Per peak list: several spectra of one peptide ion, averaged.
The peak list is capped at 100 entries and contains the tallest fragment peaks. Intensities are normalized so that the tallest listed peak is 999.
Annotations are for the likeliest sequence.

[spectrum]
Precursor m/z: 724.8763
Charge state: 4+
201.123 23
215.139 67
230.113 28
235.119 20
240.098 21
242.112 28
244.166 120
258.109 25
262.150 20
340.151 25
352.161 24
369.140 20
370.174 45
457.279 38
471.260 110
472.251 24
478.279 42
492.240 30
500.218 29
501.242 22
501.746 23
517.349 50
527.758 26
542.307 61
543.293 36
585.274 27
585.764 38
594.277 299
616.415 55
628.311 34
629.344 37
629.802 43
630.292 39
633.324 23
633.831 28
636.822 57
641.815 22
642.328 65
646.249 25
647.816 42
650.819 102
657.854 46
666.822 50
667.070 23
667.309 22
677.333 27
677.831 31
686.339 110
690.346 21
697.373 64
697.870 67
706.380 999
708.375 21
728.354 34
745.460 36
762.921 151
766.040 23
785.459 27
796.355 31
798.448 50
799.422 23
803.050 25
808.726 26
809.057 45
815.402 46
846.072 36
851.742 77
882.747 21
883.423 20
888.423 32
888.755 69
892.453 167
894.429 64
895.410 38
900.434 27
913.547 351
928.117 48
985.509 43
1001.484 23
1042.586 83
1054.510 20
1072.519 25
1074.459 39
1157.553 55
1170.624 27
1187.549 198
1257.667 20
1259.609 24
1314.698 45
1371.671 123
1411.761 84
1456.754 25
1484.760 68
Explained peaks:
| m/z | ion |
|---|---|
| 517.35 | y(4) |
| 616.42 | y(5) +V |
| 745.46 | y(6) +E |
| 913.55 | y(8) +PA |
| 457.28 | y(8)++ |
| 1042.59 | y(9) +E |
| 1170.62 | y(10) +Q |
| 1257.67 | y(11) +S |
| 629.34 | y(11)++ |
| 1314.70 | y(12) +G |
| 657.85 | y(12)++ |
| 1411.76 | y(13) +P |
| 706.38 | y(13)++ |
| 471.26 | y(13)+++ |
| 762.92 | y(14)++ +L |
| 798.45 | y(15)++ +A |
| 543.29 | b(5) |
| 501.75 | b(9)++ |
| 697.37 | y(13)-H2O++ |
| 697.87 | y(13)-NH3++ |
| 883.42 | b(8)-H2O |
| 585.76 | b(11)-H2O++ |
| 677.83 | b(13)-H2O++ |
| 201.12 | internal-VT |
| 215.14 | internal-TL |
| 230.11 | internal-QE-CO |
| 240.10 | internal-QE-H2O |
| 242.11 | internal-PGS |
| 258.11 | internal-QE |
| 370.17 | internal-PGSQ |
| 646.25 | internal-PC[Carbamidomethyl]TTAD |
Interpretation: LGN[Deamidated]TRPC[Carbamidomethyl]TTADLALPGSQEPAEVTLRK
Est. probability: 0.95
Modifications: deamidation on N3 and carbamidomethylation on C7 | Monoisotopic mass: 2895.4760 Da | Explained intensity: 47% | Bonds covered: 13 of 26 | Protein's organism: Escherichia coli

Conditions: This one is from Escherichia coli. The technique used to fragment the peptides was HCD.